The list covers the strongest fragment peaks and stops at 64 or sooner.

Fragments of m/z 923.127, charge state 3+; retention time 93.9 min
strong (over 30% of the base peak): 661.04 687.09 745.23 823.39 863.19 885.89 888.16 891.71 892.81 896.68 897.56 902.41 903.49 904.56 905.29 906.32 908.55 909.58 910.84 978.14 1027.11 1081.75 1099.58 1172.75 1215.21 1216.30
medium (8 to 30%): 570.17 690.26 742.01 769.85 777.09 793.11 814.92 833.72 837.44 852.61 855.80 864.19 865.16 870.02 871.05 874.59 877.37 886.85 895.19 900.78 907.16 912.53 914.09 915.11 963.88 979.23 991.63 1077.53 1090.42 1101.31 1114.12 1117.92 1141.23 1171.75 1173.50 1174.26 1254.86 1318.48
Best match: FGVDVAGPNAVSTPFTTQDPPVFYQL (60%)
Identified fragments:
* 570.17 = y_4
* 863.19 = y_7
* 864.19 = y_7 13C
* 895.19 = b_18^2+
* 978.14 = y_8
* 979.23 = y_8 13C
* 1027.11 = b_11
* 1090.42 = b_22-18^2+
* 1099.58 = b_22^2+
* 1114.12 = b_12
* 1172.75 = b_23^2+
* 1215.21 = b_13
* 1216.30 = b_13 13C
* 1318.48 = b_25^2+

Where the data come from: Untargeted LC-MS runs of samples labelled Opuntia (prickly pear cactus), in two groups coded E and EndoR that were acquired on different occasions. Proteins were proteolysed with trypsin. Precursors were fragmented using CID. The fragment scans are low resolution (about ±0.5 m/z).